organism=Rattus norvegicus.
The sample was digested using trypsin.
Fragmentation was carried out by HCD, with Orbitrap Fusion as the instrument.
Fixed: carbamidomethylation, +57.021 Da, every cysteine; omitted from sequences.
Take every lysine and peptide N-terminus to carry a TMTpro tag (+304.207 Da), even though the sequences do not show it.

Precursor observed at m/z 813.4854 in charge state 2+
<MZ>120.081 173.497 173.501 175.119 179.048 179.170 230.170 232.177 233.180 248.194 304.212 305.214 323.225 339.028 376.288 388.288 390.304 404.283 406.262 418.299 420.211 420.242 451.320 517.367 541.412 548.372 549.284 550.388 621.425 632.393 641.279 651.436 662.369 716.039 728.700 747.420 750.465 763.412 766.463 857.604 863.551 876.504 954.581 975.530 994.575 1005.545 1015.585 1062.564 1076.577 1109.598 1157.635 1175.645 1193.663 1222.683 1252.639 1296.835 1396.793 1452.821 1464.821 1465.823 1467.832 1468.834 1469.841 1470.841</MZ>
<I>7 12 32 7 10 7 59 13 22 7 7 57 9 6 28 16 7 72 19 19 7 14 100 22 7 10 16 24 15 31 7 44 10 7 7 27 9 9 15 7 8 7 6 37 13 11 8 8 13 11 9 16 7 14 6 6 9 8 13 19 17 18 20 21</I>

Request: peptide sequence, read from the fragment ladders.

Precursor: m/z 813.4854; charge: 2+; neutral mass: 1624.956 Da.

Here is the y series, read from the C-terminus and starting from water plus a proton (19.018):
y1 451.320: +432.302 = K(+304.21)
y2 550.388: +99.068 = V
y3 651.436: +101.048 = T
y4 766.463: +115.027 = D
y6 994.575: +228.112 = a gap that fits D + L/I, or E + V, or M + P (order open)
y7 1109.598: +115.023 = D
y8 1222.683: +113.085 = L/I
Subtract the last y ion from the whole peptide (MH+): 403.28 = V with the terminal +304.21

The b series is read from the N-terminus and starts from a proton (1.007):
b1 404.283: +403.276 = V with the terminal +304.21
b2 517.367: +113.084 = L/I
b3 632.393: +115.026 = D
b4 747.420: +115.027 = D
b6 975.530: +228.110 = a gap that fits D + L/I, or E + V, or M + P (order open)
b7 1076.577: +101.047 = T
b8 1175.645: +99.068 = V
What remains between the final b ion and the whole peptide (MH+, less water)? 432.31 = K(+304.21)

Between the cleavages of b 747.420 and y 766.463, by the precursor mass: 113.09 = L/I

Sequence matched: VIDDLDTVK (theoretical mass 1624.953 Da). The masses do not tell L from I, so that choice is not read from the ladders.

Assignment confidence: confident
Explained peaks: 451.320 is y1 | 550.388 is y2 | 651.436 is y3 | 766.463 is y4 | 994.575 is y6 | 1109.598 is y7 | 1222.683 is y8 | 404.283 is b1 | 517.367 is b2 | 632.393 is b3 | 747.420 is b4 | 975.530 is b6 | 1076.577 is b7 | 1175.645 is b8 | 1157.635 is b8-H2O | 376.288 is a1 | 305.214 is cleaved tag